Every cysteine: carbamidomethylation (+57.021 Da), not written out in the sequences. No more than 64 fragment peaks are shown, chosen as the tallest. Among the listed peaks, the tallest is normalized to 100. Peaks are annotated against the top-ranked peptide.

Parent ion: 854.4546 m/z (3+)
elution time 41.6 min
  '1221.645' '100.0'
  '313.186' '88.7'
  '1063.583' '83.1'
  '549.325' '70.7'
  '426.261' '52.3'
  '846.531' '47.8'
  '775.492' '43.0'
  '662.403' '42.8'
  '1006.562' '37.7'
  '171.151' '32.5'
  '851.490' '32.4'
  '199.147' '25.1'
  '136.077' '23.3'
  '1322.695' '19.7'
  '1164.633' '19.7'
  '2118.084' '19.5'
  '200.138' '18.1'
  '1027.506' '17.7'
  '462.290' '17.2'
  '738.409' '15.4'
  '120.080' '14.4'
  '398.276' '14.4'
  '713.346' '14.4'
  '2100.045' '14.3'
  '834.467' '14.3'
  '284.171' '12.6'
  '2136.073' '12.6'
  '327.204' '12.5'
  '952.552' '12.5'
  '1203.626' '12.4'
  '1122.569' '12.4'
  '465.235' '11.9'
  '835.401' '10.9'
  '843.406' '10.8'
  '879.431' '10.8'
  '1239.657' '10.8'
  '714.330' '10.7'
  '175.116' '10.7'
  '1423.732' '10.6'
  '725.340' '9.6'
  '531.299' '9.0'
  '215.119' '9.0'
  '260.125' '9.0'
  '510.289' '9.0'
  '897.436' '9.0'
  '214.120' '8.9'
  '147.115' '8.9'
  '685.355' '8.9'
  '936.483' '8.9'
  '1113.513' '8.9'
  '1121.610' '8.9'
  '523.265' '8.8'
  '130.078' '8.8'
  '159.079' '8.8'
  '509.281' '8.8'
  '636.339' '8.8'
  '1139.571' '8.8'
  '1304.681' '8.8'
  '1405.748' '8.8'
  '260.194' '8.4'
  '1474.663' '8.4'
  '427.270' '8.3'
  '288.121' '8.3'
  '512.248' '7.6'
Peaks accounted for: 147.115 (y1), 171.151 (a2), 199.147 (b2), 214.120 (int(VN)), 260.125 (int(TTG)), 260.194 (y2), 313.186 (b3), 327.204 (int(VNL)), 462.290 (y4), 549.325 (y5), 662.403 (y6), 738.409 (b7), 775.492 (y7), 834.467 (b8-NH3), 846.531 (y8), 851.490 (b8), 952.552 (b9), 1006.562 (y9), 1063.583 (y10), 1164.633 (y11), 1203.626 (y12-H2O), 1221.645 (y12), 1239.657 (b12), 1304.681 (y13-H2O), 1322.695 (y13), 1405.748 (y14-H2O), 1423.732 (y14), 2100.045 (b21), 2118.084 (y21-H2O), 2136.073 (y21)
Possible peptides:
1. VVNLPNTLTGETTGTGCALISTTLK - 99%
Modifications: only the fixed ones
Mass error: +0.1 ppm
Share of listed intensity explained: 67%
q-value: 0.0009
Source protein: TEP1-F (Q8IT76)
Species: Ornithodoros moubata
Neutral mass: 2560.342 Da
Order not shown by the fragments: P5-T7, G10-E11

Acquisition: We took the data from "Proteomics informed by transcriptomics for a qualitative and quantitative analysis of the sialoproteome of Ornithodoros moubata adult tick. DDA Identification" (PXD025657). The sample analysed here came from Ornithodoros moubata. Recorded for this sample: material: saliva; time: adult. Enzyme: trypsin. Acquired on TripleTOF 6600.